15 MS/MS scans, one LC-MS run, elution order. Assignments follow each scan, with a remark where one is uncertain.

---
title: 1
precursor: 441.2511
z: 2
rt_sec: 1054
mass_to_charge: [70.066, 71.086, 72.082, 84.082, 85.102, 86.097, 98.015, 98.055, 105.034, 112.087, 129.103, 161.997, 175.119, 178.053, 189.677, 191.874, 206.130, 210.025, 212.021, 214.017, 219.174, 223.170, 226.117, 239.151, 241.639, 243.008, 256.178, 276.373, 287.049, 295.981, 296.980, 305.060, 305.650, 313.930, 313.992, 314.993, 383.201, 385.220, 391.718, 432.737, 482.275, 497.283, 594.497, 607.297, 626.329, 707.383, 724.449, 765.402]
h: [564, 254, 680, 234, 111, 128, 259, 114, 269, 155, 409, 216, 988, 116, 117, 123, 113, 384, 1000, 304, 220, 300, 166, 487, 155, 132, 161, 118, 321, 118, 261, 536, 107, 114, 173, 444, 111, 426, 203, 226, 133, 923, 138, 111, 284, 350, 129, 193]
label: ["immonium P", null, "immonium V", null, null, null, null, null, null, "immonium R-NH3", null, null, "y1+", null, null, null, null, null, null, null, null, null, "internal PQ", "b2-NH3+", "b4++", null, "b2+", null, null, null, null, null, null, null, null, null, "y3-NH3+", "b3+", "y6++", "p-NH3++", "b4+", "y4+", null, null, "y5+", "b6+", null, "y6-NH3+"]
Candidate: VREPPQR
Confidence in the match: almost certain
Competing matches: none close
Cleavages seen: 5 of 6

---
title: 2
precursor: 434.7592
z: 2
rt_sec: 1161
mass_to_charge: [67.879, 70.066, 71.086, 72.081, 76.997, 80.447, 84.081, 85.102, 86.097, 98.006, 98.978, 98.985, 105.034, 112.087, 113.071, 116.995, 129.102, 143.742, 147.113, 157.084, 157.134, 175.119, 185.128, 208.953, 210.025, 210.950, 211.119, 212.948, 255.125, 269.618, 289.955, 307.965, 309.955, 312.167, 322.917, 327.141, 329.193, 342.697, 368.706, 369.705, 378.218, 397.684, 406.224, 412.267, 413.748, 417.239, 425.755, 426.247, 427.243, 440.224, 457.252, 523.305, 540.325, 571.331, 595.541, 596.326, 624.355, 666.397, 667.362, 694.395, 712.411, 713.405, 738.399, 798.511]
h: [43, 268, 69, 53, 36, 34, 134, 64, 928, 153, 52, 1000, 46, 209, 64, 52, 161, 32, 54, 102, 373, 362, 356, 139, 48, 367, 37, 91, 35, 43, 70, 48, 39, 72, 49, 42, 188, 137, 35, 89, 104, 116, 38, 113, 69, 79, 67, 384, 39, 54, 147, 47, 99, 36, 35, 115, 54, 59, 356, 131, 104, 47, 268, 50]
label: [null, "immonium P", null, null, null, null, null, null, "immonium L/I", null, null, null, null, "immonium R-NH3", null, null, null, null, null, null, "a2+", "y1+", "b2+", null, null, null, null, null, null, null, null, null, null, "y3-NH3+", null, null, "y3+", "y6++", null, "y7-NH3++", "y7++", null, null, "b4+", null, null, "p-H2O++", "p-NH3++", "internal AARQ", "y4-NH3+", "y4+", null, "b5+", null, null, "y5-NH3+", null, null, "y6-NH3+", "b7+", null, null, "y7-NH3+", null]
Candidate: LAARQPGR
Confidence in the match: more likely than not
Competing matches: none close

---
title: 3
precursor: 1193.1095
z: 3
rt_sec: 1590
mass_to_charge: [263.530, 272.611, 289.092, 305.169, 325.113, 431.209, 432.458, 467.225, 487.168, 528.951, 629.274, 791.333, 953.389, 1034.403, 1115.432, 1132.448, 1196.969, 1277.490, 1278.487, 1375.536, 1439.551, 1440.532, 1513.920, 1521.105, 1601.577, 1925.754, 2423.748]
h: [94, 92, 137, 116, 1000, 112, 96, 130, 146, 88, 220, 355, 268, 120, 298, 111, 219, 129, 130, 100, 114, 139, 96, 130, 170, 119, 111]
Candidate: not identified

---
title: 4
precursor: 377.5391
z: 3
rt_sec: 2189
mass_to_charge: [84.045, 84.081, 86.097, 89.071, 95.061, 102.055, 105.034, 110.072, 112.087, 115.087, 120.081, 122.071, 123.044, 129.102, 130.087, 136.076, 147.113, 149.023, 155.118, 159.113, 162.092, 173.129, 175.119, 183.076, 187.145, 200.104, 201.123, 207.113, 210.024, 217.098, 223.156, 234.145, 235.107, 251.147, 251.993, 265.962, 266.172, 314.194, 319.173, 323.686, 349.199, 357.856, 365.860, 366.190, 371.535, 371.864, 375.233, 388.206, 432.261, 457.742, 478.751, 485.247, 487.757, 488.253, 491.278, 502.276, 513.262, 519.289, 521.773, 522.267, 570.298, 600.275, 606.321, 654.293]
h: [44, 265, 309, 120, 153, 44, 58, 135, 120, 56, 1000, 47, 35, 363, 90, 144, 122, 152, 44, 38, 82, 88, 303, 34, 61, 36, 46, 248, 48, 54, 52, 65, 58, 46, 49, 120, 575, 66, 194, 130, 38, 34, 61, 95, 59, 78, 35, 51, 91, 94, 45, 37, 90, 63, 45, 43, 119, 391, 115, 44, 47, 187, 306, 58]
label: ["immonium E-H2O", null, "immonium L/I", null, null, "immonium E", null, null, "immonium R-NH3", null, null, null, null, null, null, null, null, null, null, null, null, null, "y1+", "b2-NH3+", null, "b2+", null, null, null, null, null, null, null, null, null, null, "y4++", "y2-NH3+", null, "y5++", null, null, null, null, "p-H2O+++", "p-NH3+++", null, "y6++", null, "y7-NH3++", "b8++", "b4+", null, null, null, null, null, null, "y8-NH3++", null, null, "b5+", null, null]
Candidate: AQREDSIRR
Confidence in the match: almost certain
Competing matches: none close
Cleavages seen: 5 of 8

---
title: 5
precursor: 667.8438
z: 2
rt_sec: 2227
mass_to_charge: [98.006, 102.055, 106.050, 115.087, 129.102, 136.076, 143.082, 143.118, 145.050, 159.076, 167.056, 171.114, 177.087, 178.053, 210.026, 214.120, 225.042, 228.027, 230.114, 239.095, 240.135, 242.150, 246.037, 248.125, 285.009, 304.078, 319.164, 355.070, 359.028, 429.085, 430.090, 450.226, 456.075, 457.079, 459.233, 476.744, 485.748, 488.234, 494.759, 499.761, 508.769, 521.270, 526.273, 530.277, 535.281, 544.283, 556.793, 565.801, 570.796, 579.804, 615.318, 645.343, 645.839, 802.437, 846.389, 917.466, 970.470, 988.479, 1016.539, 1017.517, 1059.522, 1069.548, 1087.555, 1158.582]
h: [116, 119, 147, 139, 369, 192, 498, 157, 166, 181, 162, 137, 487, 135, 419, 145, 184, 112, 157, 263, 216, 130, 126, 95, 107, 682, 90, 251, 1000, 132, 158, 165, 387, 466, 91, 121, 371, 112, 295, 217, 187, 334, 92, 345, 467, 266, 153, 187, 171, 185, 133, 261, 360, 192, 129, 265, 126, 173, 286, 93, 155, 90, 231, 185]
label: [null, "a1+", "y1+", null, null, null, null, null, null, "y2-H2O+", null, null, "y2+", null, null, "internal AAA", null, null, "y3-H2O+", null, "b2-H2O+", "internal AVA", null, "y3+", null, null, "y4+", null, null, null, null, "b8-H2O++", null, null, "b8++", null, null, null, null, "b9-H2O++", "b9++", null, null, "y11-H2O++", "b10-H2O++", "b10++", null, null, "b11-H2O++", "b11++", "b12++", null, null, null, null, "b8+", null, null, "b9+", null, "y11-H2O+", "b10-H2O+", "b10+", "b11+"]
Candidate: EKEKTTEAVAAAS
Confidence in the match: highly likely
Competing matches: none close
Cleavages seen: 5 of 12

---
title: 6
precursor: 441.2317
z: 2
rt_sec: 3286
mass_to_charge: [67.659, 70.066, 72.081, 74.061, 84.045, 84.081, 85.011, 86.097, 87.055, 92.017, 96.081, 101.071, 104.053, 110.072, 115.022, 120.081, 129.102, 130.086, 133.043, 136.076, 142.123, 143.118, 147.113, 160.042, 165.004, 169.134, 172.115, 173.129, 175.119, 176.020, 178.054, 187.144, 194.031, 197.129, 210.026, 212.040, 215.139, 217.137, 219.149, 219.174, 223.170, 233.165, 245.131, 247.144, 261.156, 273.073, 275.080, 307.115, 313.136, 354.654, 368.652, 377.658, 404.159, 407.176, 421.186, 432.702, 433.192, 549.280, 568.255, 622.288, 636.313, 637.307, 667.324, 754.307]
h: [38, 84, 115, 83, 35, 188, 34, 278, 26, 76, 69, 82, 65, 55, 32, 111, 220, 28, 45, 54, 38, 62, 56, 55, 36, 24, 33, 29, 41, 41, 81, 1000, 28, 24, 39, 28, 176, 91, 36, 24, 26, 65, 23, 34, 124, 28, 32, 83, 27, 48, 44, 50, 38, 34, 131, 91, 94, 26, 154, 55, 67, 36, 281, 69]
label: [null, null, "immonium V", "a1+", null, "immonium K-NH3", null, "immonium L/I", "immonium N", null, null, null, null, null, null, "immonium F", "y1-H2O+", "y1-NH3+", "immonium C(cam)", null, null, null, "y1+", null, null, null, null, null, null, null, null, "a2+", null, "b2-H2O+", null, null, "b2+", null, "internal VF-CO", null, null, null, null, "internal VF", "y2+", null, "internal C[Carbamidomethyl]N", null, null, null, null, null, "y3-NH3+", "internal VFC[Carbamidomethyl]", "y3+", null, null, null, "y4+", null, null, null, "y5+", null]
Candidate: TIVFC[Carbamidomethyl]NK
Confidence in the match: highly likely
Competing matches: none close
Cleavages seen: 5 of 6

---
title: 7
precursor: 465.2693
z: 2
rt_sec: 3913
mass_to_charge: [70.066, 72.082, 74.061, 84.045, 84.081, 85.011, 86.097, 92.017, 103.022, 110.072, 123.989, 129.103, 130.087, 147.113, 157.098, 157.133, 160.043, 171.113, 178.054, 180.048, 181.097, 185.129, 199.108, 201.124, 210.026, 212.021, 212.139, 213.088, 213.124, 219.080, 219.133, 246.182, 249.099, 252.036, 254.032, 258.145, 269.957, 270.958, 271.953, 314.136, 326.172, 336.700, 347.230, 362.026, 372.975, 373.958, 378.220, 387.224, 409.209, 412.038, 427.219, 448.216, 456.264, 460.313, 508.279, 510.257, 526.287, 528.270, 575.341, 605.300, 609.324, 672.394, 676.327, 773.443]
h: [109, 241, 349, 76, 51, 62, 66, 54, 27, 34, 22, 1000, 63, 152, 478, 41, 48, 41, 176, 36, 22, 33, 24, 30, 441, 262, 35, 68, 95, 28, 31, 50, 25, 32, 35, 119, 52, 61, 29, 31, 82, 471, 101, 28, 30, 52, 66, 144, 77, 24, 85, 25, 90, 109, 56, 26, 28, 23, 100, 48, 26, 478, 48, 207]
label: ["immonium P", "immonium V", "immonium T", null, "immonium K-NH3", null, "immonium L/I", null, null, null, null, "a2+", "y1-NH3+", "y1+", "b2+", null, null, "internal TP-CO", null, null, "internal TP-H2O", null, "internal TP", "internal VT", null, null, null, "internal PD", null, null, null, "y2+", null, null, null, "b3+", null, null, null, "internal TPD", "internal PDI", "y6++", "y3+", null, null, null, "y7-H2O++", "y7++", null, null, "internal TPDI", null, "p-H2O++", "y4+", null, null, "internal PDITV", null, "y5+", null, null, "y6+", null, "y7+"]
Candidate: GVTPDITVK
Confidence in the match: almost certain
Competing matches: none close
Cleavages seen: 7 of 8

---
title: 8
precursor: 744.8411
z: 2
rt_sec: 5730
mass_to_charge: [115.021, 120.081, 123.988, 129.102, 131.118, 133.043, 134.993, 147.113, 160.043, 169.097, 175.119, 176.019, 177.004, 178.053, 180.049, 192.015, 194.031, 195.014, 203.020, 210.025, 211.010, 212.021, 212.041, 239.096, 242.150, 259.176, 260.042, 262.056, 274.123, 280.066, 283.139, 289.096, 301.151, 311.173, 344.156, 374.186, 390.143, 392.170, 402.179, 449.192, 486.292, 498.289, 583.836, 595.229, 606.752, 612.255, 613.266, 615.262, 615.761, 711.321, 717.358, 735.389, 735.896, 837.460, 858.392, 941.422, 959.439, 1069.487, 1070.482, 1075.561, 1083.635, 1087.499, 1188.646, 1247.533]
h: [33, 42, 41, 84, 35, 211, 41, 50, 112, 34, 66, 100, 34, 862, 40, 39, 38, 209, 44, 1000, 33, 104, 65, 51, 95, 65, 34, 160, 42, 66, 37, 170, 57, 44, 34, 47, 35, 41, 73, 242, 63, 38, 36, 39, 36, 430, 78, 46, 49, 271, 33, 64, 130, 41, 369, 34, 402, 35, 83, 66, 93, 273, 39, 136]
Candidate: none found

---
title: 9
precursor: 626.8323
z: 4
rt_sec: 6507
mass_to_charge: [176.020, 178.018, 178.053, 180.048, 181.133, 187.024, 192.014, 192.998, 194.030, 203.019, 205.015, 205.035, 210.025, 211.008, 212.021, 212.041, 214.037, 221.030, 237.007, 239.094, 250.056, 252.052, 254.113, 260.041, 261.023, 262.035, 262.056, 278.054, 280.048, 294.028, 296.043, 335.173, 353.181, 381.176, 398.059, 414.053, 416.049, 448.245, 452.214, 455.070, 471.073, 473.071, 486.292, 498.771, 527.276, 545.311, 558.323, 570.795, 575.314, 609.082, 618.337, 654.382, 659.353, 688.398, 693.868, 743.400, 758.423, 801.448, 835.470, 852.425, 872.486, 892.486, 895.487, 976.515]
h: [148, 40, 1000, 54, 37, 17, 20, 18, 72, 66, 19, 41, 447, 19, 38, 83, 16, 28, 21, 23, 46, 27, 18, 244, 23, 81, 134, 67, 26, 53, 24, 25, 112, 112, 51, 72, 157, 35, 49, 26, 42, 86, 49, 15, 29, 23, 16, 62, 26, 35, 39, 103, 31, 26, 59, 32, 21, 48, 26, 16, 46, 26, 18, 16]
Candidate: unknown

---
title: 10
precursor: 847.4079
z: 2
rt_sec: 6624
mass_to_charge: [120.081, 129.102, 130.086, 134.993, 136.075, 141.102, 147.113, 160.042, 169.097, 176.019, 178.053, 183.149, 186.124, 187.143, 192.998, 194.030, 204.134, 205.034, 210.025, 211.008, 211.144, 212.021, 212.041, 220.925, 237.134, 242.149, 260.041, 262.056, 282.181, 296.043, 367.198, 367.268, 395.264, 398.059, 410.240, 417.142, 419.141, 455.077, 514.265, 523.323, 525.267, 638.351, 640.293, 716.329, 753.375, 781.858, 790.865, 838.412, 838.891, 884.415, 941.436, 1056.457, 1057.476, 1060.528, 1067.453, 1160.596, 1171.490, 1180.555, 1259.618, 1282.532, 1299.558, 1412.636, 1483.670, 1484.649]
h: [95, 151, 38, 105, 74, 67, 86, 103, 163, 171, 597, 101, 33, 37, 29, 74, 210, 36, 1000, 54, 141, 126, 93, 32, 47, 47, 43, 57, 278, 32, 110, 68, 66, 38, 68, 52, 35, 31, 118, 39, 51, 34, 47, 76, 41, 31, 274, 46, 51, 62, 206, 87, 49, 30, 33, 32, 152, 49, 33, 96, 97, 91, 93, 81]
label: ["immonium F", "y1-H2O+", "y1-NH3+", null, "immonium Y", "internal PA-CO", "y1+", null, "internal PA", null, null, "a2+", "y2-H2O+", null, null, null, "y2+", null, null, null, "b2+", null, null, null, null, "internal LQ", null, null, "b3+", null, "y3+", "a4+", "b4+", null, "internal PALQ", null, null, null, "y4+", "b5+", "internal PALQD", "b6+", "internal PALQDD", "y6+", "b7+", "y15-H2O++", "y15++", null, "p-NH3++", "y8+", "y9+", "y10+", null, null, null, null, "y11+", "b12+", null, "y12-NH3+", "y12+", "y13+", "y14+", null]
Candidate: LPALQDDGPASDFYGK
Confidence in the match: almost certain
Competing matches: none close
Cleavages seen: 13 of 15

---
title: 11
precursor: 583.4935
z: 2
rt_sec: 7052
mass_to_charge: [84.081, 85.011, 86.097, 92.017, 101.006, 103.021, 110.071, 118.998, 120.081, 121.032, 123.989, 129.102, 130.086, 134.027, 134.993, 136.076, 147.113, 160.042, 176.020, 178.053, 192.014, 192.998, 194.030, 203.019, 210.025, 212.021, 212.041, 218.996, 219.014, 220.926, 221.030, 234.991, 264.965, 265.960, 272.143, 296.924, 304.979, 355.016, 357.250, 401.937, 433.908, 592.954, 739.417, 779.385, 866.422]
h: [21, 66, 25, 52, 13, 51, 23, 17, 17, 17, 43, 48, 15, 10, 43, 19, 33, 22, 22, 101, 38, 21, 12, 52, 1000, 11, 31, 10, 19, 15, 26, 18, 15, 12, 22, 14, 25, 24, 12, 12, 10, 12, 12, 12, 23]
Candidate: unknown

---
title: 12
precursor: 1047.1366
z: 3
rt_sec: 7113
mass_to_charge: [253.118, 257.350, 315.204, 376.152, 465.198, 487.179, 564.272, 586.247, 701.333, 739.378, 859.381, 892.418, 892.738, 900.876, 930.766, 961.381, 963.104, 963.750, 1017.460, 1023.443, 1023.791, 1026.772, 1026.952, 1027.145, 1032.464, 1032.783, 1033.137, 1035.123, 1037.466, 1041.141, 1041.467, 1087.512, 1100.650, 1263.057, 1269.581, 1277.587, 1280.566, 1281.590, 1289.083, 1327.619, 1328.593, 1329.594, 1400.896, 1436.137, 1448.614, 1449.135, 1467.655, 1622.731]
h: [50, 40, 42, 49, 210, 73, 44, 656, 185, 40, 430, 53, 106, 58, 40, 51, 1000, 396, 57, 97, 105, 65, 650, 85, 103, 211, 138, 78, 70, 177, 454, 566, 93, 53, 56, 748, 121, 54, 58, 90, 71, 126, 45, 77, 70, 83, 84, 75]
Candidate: no peptide assigned

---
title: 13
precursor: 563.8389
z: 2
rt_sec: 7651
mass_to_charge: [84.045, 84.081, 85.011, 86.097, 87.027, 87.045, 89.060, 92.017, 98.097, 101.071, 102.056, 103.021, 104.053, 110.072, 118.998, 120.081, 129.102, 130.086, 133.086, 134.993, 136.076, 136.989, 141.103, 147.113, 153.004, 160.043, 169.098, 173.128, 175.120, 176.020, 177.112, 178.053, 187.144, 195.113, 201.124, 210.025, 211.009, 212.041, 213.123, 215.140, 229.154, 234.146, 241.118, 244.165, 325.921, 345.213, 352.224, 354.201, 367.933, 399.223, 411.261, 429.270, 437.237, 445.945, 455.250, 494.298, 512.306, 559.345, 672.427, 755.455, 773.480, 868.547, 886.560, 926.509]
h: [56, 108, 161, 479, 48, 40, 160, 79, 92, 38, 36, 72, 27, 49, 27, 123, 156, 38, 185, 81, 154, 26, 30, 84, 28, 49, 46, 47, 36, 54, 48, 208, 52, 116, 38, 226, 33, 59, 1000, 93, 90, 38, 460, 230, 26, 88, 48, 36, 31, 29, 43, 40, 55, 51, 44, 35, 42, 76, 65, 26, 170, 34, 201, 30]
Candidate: unidentified

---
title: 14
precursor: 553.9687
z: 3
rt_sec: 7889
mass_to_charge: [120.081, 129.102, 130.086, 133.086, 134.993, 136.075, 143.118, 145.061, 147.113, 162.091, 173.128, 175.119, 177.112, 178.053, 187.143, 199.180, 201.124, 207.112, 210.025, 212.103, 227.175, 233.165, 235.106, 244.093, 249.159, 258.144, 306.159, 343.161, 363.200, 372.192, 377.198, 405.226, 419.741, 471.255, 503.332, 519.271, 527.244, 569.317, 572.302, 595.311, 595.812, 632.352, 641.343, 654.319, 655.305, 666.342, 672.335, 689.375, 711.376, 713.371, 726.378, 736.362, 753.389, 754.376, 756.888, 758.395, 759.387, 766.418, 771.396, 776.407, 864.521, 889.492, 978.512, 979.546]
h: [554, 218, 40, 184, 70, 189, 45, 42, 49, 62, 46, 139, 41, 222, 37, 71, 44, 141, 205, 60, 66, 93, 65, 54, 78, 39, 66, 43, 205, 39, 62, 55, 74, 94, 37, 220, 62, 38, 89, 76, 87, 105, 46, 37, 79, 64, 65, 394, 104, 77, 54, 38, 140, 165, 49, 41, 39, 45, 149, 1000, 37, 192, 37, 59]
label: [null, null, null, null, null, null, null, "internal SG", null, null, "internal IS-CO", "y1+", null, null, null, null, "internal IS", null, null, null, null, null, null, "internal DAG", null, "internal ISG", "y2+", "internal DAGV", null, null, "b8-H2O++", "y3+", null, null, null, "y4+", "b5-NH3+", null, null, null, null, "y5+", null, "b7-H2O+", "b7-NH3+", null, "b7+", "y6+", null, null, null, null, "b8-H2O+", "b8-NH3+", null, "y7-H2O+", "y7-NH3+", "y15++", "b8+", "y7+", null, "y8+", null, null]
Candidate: QATKDAGVISGLNVMR
Confidence in the match: almost certain
Competing matches: none close
Cleavages seen: 10 of 15

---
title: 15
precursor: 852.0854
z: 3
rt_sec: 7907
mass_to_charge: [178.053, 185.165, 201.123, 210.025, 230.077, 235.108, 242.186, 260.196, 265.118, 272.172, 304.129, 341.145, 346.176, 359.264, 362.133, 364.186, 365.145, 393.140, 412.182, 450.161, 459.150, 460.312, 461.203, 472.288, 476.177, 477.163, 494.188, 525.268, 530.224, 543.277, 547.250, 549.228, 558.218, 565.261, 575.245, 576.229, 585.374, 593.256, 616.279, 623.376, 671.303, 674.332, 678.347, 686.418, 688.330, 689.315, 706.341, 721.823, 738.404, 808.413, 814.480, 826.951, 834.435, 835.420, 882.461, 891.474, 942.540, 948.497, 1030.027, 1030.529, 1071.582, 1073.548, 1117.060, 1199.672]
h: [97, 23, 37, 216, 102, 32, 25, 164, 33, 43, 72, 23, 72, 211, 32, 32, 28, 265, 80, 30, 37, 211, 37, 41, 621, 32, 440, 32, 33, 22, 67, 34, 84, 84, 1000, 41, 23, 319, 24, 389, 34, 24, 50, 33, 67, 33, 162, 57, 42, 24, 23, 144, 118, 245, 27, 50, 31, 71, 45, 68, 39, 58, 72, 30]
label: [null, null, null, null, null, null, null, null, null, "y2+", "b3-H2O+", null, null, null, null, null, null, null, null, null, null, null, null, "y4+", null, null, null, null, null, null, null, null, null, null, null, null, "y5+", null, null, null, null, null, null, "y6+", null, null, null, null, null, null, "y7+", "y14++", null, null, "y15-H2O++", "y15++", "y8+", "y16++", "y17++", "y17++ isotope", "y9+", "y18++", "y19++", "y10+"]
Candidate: SSFSSYNEPDQLKEQQTLSLPR
Confidence in the match: highly likely
Competing matches: none close
Cleavages seen: 14 of 21

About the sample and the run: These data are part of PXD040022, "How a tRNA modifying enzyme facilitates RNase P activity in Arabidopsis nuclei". organism=Nicotiana benthamiana. The study examines protein partners of Arabidopsis nuclear RNase P and RNase Z, focusing on the tRNA methyltransferase TRM1A. Tagged Arabidopsis TRM1A (CFP-HA) was transiently expressed in Nicotiana benthamiana leaves, alone or together with FLAG-tagged nuclear RNase Z (TRZ3), and co-purifying proteins were identified by immunoprecipitation and mass spectrometry in triplicate. Sample details: material: leaves; extract: immunoprecipitation. Protease used: trypsin. MS/MS acquired on Q Exactive.